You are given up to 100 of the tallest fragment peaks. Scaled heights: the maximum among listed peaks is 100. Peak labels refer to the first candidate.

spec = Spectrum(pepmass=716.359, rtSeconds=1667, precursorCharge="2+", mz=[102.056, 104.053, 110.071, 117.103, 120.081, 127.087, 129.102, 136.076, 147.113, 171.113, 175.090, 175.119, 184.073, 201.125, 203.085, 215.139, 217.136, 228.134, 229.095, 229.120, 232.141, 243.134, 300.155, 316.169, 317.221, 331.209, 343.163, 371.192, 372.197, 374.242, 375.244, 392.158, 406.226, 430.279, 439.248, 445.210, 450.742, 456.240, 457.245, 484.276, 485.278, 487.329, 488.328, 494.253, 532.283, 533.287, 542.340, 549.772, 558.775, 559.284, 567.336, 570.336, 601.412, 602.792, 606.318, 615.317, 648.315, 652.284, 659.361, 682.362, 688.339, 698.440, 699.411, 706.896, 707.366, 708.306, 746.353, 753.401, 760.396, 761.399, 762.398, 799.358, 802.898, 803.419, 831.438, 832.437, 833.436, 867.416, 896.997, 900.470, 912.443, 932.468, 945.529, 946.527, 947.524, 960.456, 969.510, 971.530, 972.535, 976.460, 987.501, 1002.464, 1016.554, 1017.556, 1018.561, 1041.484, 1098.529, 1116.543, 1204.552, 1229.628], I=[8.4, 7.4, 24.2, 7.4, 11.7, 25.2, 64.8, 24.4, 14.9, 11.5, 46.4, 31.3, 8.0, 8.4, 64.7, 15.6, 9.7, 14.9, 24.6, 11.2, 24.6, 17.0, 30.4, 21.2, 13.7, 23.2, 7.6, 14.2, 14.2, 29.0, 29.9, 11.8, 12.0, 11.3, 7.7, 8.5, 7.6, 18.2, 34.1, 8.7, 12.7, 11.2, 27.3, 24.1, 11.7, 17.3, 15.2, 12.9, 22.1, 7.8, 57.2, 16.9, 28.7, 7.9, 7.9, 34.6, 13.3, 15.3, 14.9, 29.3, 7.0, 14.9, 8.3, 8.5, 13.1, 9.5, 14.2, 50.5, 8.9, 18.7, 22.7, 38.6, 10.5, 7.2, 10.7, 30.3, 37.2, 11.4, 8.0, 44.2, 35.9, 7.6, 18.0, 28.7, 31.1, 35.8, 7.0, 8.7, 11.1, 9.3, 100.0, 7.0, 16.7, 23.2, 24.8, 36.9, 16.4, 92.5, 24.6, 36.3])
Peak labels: 175.119 is y1, 331.209 is y3, 430.279 is y4, 567.336 is y5, 682.362 is y6, 753.401 is y7, 900.470 is y8, 450.742 is y8^2+, 987.501 is y9, 494.253 is y9^2+, 1116.543 is y10, 558.775 is y10^2+, 1229.628 is y11, 615.317 is y11^2+, 203.085 is b2, 316.169 is b3, 445.210 is b4, 1098.529 is y10-H2O, 549.772 is y10-H2O^2+, 606.318 is y11-H2O^2+, 175.090 is a2, 102.056 is imm E, 104.053 is imm M, 110.071 is imm H, 120.081 is imm F
Rank 1: AMIESFADHVGVR
Reliability: confident
Next best: none found
Modifications: none | Formula: C62H98N18O19S | Monoisotopic mass: 1430.6976 Da | Explained intensity: 38% | Bond coverage: 10 of 12 | From protein: Helicase ATP-dependent domain protein (Amuc_1633, B2UM09) | Position in protein: 549-561 | Observed mass: 1430.703 Da | Order not shown by the fragments: A1-M2, G11-V12

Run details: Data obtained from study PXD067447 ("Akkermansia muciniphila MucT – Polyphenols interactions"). The biological material was derived from Akkermansia muciniphila ATCC BAA-835. The sample: strain: MucT (ATCC BAA-835); material: cells; medium: basal medium; treatment: vehicle control; time: 21 h. Peptides were produced with trypsin as the protease. How were the spectra acquired? On Orbitrap Exploris 480, using HCD.